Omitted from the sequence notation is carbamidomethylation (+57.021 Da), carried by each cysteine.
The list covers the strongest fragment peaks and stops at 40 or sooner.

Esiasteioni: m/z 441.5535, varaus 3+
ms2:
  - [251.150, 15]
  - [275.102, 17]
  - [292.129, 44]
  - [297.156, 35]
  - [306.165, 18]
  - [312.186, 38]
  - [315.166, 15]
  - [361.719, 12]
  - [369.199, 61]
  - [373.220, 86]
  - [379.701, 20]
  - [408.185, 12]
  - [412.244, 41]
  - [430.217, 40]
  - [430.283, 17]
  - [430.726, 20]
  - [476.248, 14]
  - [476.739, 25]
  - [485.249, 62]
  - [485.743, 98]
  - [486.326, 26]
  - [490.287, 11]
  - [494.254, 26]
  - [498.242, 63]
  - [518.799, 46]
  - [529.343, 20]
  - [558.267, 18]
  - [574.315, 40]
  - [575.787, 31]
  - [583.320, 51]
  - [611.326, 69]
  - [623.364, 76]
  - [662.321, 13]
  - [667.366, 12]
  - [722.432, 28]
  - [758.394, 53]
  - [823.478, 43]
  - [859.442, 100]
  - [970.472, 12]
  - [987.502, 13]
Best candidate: ATYQTFLEHGR
Certainty: 0.99
Mods: none | Error: -2.1 ppm | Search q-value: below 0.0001 | Protein: FAD-binding FR-type domain-containing protein (MXAN_5336, Q1D1I7) | Neutral mass: 1321.639 Da
Peak annotations: 859.44 is y7, 485.74 is y8-17^2+, 611.33 is y5, 498.24 is y4, 485.25 is y8-18^2+, 369.20 is y3, 758.39 is y6, 292.13 is internal YQ, 575.79 is y9^2+, 494.25 is y8^2+, 379.70 is y6^2+, 306.17 is y5^2+, 987.50 is y8, 970.47 is y8-17

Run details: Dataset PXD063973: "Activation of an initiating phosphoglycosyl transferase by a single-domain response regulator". In terms of species, the sample is from Myxococcus xanthus DK 1622. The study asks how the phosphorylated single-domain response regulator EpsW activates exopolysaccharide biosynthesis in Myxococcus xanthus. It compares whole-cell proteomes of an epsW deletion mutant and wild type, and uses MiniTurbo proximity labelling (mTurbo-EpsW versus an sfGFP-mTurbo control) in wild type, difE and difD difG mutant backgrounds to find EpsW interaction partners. Sample details: strain: DK1622 background; material: cells. The proteins had been digested by trypsin. The mass spectrometer used was Orbitrap Exploris 480, with HCD as the fragmentation method.